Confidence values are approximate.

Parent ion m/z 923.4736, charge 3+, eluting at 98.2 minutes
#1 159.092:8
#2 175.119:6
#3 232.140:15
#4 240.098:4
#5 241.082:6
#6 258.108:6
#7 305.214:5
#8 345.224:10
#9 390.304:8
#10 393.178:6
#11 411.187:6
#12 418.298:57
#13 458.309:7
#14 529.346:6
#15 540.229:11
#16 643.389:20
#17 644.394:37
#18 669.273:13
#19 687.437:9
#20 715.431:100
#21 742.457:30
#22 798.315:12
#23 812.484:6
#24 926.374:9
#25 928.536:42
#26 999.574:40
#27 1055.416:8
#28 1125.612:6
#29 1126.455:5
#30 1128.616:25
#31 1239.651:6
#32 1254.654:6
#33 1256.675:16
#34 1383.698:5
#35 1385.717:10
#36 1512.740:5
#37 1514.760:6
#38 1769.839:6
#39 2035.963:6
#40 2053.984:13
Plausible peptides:
- (+304.21)-LPEAPPSEEEEQEAWVNALLGR - 0.99
Modified residues: a TMTpro tag on the N-terminus
Molecular formula: C116[13C]7H191N29[15N]2O41
Theoretical neutral mass: 2767.3989 Da
Bond coverage: 18 of 21
Protein: Testis expressed 2 (Tex2, G3V9L1)
Neutral mass: 2767.399 Da
Order not fixed by the main ion series: P2-E3, P6-E8
What each peak is:
mz,ion
715.431,b4
418.298,b1
928.536,y8
999.574,y9
644.394,b3
742.457,y7
1128.616,y10
643.389,y6
1256.675,y11
232.140,y2
2053.984,y18
669.273,int PPSEEE
540.229,int PPSEE
345.224,y3
1385.717,y12
687.437,a4
390.304,a1
159.092,imm W
458.309,y4
1769.839,b13
529.346,y5
1254.654,b9
812.484,b5
411.187,int PPSE
258.108,int EQ
2035.963,y18-H2O
1125.612,b8
1239.651,y11-NH3
175.119,y1
1514.760,y13
305.214,whole tag
1383.698,b10
1512.740,b11
240.098,int EQ-H2O

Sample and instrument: The sample derives from Rattus norvegicus. Conditions of this sample: material: hippocampus; time: aged (70 weeks old at start); tmt mix: ethanol gavage and water gavage rats; fraction: 19. Proteolysis was carried out with trypsin. These spectra were measured on Q Exactive HF.